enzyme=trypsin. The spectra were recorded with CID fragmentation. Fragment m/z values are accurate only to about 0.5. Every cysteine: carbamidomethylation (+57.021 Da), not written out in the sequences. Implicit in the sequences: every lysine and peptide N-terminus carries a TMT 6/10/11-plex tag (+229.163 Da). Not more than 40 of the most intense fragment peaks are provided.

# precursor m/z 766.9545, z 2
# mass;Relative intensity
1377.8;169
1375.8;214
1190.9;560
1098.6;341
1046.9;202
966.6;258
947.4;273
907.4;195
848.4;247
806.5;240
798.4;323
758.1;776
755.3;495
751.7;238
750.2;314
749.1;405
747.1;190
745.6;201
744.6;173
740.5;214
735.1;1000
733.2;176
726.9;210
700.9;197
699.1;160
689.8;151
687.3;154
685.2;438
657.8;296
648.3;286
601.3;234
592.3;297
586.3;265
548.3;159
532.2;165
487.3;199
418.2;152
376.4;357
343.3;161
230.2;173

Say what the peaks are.
- 343.3: b1
- 418.2: y3-17
- 487.3: b3
- 532.2: y4-17
- 586.3: b4
- 648.3: y5
- 685.2: b5
- 735.1: y6
- 758.1: precursor-18^2+
- 798.4: b6
- 848.4: y7
- 947.4: y8
- 966.6: b8-18
- 1098.6: b9
- 1190.9: y11

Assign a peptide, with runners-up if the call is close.
IGSVVISVNPYR
Posterior probability: 0.99
Other candidates: none found

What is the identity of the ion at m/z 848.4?
m/z 848.4, ion y7, the last 7 residues (ISVNPYR), charge 1+.